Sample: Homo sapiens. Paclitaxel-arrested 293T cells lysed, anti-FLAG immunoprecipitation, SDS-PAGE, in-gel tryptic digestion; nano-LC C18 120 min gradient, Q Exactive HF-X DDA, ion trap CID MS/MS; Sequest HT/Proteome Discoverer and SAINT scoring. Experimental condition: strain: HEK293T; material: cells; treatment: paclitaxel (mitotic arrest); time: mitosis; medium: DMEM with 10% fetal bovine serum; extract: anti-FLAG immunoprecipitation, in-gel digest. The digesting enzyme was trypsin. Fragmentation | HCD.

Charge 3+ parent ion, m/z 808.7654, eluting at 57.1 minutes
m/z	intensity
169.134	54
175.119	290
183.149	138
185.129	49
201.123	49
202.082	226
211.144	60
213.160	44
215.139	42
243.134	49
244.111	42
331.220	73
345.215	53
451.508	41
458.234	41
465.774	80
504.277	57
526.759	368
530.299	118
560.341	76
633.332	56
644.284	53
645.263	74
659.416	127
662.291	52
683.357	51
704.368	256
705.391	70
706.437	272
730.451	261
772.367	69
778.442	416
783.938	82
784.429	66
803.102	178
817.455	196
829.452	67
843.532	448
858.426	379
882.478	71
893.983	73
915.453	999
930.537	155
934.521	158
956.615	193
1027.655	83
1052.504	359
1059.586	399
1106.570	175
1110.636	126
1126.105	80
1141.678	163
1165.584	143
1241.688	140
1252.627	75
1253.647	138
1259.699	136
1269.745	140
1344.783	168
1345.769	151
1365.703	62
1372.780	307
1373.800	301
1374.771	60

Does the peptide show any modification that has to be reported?
Negative.

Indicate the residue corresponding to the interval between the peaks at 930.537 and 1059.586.
A residue mass of 129.043, that of glutamate (E), matches the observed gap of 129.049.

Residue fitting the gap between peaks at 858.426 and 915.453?
The step is 57.027; glycine (G) has residue mass 57.021 and matches it.

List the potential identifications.
RVLGYDLLELSLHGPQETLDR
Match probability: 99%

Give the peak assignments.
915.453 = y8, 1059.586 = b9, 858.426 = y7, 526.759 = y9++, 1052.504 = y9, 1372.780 = b12, 175.119 = y1, 704.368 = b6, 817.455 = b7, 803.102 = precursor-NH3+++, 1344.783 = a12, 930.537 = b8, 1165.584 = y10, 1241.688 = b11-H2O, 1259.699 = b11, 530.299 = b9++, 783.938 = b14++, 465.774 = b8++, 1126.105 = y20-NH3++, 1252.627 = y11, 1365.703 = y12, 504.277 = y4, 633.332 = y5, 683.357 = y12++, 201.123 = internal-LS, 243.134 = internal-LE, 213.160 = internal-VL, 215.139 = internal-TL, 458.234 = y8++

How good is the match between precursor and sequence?
Using the theoretical m/z of 808.7676, one obtains an error of -2.7 ppm.